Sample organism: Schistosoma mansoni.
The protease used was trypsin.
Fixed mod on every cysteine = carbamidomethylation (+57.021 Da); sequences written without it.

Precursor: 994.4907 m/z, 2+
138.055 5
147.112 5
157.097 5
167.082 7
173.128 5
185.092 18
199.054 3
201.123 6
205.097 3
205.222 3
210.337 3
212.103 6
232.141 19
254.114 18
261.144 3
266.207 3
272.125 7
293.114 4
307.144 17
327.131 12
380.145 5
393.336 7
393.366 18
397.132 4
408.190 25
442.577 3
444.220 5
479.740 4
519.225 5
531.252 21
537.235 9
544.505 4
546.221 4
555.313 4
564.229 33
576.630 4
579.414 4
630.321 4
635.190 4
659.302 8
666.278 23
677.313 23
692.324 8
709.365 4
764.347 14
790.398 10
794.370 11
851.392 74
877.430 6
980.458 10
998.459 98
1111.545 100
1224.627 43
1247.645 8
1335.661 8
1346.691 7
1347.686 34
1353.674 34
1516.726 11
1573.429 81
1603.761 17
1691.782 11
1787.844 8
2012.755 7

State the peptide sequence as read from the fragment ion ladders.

The precursor at m/z 994.4907 with charge 2+ has a neutral mass of 1986.967 Da.

y series | from C-terminus | start H2O + H+ (19.018):
y1 147.112: +128.094 = K
y2 307.144: +160.032 = C(+57.02)
y3 408.190: +101.046 = T
y4 537.235: +129.045 = E
y5 666.278: +129.043 = E
y6 794.370: +128.092 = K
y7 851.392: +57.022 = G
y8 998.459: +147.067 = F
y9 1111.545: +113.086 = L/I
y10 1224.627: +113.082 = L/I
y11 1353.674: +129.047 = E
y12 1516.726: +163.052 = Y
y13 1603.761: +87.035 = S
y15 1787.844: +184.083 = a gap consistent with P + S
How far from the last y ion to MH+? 200.13 = a gap consistent with L/I + S, or T + V

b ions: N-terminus first, starting mass one proton (1.007):
b2 201.123: +200.116 = a gap consistent with L/I + S, or T + V
b 764.347: +563.224 = a gap, not read here
b 877.430: +113.083 = L/I

The steps fix [200.116][184.083]SYELLFGKEETCK, where a mass stands for residues that they leave open. I and L are not distinguished.

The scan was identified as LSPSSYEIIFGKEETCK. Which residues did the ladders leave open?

LS accounts for the 200.116 gap (calc. 200.116).
PS accounts for the 184.083 gap (calc. 184.085).
Whole peptide: calculated 1986.961 Da, measured 1986.967.

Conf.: 99%
Peaks accounted for:
147.11,y_1
307.14,y_2
408.19,y_3
537.24,y_4
666.28,y_5
794.37,y_6
851.39,y_7
998.46,y_8
1111.55,y_9
1224.63,y_10
1353.67,y_11
1516.73,y_12
1603.76,y_13
1787.84,y_15
201.12,b_2
764.35,b_7
877.43,b_8
519.23,y_4-H2O
980.46,y_8-H2O
1335.66,y_11-H2O
173.13,a_2
157.10,int SP-CO
167.08,int SP-H2O
185.09,int SP
205.10,int FG
254.11,int SPS-H2O
272.13,int SPS
293.11,int YE
380.15,int SYE
564.23,int PSSYE
677.31,int PSSYEI